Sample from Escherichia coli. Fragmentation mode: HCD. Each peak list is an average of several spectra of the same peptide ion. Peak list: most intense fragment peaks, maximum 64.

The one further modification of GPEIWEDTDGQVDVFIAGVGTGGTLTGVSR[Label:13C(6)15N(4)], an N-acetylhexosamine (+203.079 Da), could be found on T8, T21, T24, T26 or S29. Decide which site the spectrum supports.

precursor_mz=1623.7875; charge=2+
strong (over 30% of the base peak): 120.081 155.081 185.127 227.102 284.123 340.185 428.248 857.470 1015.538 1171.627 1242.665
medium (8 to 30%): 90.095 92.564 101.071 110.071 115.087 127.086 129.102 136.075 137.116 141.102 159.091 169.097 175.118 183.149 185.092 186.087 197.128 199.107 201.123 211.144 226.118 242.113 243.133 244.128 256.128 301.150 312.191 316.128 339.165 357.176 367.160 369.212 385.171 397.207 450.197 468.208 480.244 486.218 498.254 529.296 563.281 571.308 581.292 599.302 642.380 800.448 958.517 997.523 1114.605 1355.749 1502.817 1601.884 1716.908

The modification is assigned to T8: GPEIWEDT[HexNAc]DGQVDVFIAGVGTGGTLTGVSR[Label:13C(6)15N(4)]. Modification at T8 explains y_11+ at 1015.538, y_13+ at 1171.627 and y_14+ at 1242.665; modification at T21 does not. There is a fit between y_11+ at 1015.538, y_13+ at 1171.627 and y_14+ at 1242.665 and T8, and none between y_11+ at 1015.538, y_13+ at 1171.627 and y_14+ at 1242.665 and T24. The assignment to T8 agrees with y_11+ at 1015.538, y_13+ at 1171.627 and y_14+ at 1242.665, while the assignment to T26 does not.

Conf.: firm, 99%
Assignments: imm Q at 101.07, imm F at 120.08, a_2+ at 127.09, b_2+ at 155.08, imm W at 159.09, y_1+ at 185.13, GQ internal at 186.09, PE-CO internal at 199.11, GVS-H2O internal at 226.12, PE internal at 227.10, EI internal at 243.13, GVS internal at 244.13, a_3+ at 256.13, b_3+ at 284.12, WE internal at 316.13, PEI internal at 340.19, a_4+ at 369.21, b_4+ at 397.21, y_4+ at 428.25, y_5+ at 529.30, y_6+ at 642.38, y_8+ at 800.45, y_9+ at 857.47, y_10+ at 958.52, y_11-H2O+ at 997.52, y_11+ at 1015.54, y_12+ at 1114.61, y_13+ at 1171.63, y_14+ at 1242.67, y_15+ at 1355.75, y_16+ at 1502.82, y_17+ at 1601.88, y_18+ at 1716.91